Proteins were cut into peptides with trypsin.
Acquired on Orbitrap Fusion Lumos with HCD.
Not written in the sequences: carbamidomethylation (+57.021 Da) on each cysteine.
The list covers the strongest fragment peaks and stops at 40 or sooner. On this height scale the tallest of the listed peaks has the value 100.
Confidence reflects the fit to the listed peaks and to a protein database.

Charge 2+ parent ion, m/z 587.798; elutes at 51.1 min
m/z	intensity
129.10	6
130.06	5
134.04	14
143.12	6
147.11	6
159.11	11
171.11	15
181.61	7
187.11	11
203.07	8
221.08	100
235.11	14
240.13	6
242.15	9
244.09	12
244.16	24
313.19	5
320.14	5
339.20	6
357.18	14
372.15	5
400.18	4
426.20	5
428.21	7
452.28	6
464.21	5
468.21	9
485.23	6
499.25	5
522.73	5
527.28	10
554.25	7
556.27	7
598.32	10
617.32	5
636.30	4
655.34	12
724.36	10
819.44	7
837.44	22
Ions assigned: y1 +D = 134.04, y2 +S = 221.08, y3 +V = 320.14, b2 +VA = 171.11, b5 +LQD = 527.28, b6 +A = 598.32, b7 +G = 655.34, y2-H2O = 203.07, b9-H2O = 837.44, a2 = 143.12, int SV-CO = 159.11, int SV = 187.11, int LQ = 242.15, int QD = 244.09, int ALQ = 313.19, int LQD = 357.18, int QDAG = 372.15, int ALQD = 428.21
Rank 1: VALQDAGLSVSD
How sure: almost certain
Modifications: none; Formula: C49H83N13O20; Share of listed intensity explained: 64%; Bond coverage: 7 of 11; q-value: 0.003; Neutral mass: 1173.581 Da